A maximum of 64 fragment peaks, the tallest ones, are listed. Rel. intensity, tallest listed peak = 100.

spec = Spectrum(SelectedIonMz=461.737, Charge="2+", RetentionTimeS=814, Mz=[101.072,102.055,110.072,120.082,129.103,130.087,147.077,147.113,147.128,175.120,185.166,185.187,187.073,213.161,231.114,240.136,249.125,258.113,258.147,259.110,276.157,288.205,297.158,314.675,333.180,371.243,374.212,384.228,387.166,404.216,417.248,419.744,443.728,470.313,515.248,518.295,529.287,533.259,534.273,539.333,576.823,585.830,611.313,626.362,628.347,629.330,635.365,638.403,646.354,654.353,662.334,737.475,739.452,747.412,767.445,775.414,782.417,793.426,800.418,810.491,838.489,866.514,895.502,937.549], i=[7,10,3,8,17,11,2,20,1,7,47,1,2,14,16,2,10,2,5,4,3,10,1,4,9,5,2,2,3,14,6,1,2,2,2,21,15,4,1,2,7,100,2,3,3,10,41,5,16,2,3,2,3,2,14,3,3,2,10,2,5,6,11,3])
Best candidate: EFQTEIR (confidence 99%)
Modified residues: none
Calculated monoisotopic mass: 921.4556 Da
Share of listed intensity explained: 22%
Bond coverage: 6 of 6
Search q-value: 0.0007
Measured neutral mass: 921.459 Da
Residues whose order the peaks leave open: none
Fragment matches:
ion	m/z
y1+	175.120
y2+	288.205
y3+	417.248
y4+	518.295
y5+	646.354
y6+	793.426
y5-H2O+	628.347
y5-NH3+	629.330
y5-H2O++	314.675
y6-H2O+	775.414
b2-H2O+	259.110
b3-H2O+	387.166
a1+	102.055
a2+	249.125
immonium Q	101.072
immonium F	120.082
Probably co-isolated: IVLTRPAVEAGEK/3 at m/z 461.61, with y1+ 147.113, b2+ 213.161, y2+ 276.157, y3+ 333.180, y4+ 404.216, y5+ 533.259, y8+ 800.418

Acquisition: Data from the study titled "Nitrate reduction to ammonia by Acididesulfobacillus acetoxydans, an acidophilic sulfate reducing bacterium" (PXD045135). Species: Acididesulfobacillus acetoxydans. Sample details: strain: DSM 29876; material: cells; medium: anoxic basal medium with glycerol and yeast extract; time: mid-exponential phase; treatment: nitrate as electron acceptor (20 mM nitrate). Peptides were produced with trypsin as the protease. Recorded with HCD fragmentation (instrument: Orbitrap Exploris 480).